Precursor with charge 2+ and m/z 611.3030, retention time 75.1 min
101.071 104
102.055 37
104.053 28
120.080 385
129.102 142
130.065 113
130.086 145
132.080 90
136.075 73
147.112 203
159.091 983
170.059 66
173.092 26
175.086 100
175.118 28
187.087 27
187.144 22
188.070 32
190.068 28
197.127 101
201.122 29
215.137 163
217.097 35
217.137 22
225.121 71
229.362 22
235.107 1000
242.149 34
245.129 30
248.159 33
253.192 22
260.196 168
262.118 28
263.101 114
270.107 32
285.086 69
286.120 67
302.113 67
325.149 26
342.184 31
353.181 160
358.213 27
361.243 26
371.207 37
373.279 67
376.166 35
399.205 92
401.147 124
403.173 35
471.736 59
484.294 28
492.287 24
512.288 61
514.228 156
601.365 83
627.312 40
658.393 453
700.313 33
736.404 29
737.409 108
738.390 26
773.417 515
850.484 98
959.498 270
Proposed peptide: DFWDGPMIIK
How sure: 99%
Competing matches: none
Error: +1.2 ppm
Cleavages seen: 7 of 9
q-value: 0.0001
Measured neutral mass: 1220.591 Da
Order not shown by the fragments: D1-F2, P6-M7
Assignments:
104.053 → imm M
120.080 → imm F
129.102 → y1-H2O
130.086 → y1-NH3
147.112 → y1
159.091 → imm W
217.137 → int. MI-CO
235.107 → a2
245.129 → int. MI
260.196 → y2
263.101 → b2
270.107 → int. DGP
286.120 → int. GPM
302.113 → int. WD
342.184 → int. PMI
358.213 → int. MII
373.279 → y3
399.205 → int. GPMI
401.147 → int. DGPM
471.736 → y8-NH3++
601.365 → y5
658.393 → y6
773.417 → y7
959.498 → y8

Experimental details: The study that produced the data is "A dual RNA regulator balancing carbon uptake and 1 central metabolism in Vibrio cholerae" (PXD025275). The sample derives from Vibrio cholerae O1 biovar El Tor str. N16961. Sample conditions: material: cell lysate immunoprecipitate; genotype: wild type with SPA-tagged vcdP over-expression plasmid; treatment: anti-FLAG pull-down; medium: LB; time: mid-log phase. The peptides result from digestion with trypsin. MS/MS on Q Exactive Plus, fragmentation by HCD.